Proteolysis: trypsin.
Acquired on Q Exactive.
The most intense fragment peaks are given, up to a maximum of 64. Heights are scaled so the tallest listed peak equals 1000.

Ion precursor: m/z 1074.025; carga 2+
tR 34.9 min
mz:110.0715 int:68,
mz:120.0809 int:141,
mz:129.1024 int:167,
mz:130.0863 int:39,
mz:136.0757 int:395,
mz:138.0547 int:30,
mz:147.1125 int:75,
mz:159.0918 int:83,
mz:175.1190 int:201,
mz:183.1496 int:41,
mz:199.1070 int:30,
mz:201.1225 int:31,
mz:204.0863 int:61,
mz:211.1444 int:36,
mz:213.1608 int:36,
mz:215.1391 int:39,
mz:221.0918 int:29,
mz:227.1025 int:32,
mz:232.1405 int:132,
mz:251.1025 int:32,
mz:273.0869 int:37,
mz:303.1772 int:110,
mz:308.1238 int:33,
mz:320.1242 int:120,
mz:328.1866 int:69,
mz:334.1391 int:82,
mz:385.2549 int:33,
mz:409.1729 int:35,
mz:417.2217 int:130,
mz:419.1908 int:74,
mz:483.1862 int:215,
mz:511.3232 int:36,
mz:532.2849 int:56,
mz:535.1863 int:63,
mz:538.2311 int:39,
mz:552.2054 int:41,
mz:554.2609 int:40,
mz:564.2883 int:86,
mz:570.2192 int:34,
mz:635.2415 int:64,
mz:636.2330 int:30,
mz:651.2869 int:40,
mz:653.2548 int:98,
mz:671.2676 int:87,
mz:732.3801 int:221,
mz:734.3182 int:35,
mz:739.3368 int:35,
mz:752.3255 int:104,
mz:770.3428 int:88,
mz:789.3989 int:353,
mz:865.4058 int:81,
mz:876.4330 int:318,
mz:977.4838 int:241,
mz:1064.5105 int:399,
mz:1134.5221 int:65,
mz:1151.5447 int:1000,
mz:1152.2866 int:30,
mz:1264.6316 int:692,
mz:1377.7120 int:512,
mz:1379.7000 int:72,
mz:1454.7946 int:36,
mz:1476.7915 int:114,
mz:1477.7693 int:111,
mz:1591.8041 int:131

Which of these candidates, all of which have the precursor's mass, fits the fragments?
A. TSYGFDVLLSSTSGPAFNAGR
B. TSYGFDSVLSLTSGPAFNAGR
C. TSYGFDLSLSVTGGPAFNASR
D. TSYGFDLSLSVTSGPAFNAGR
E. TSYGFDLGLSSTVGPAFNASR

Answer: A, TSYGFDVLLSSTSGPAFNAGR. The b and y ion matches total 18 for A, 13 for B, 7 for C, 13 for D and 5 for E.

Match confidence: very strong
Assignments:
175.12,y1
232.14,y2
303.18,y3
417.22,y4
564.29,y5
732.38,y7
789.40,y8
876.43,y9
977.48,y10
1064.51,y11
1151.54,y12
1264.63,y13
1377.71,y14
1476.79,y15
1591.80,y16
409.17,b4
671.27,b6
770.34,b7
1134.52,y12-NH3
334.14,b3-H2O
538.23,b5-H2O
653.25,b6-H2O
752.33,b7-H2O
865.41,b8-H2O
201.12,internal-LS
213.16,internal-VL
221.09,internal-YG
251.10,internal-SY
308.12,internal-SYG
320.12,internal-GFD
328.19,internal-DVL
419.19,internal-GFDV
483.19,internal-YGFD
120.08,immonium F
136.08,immonium Y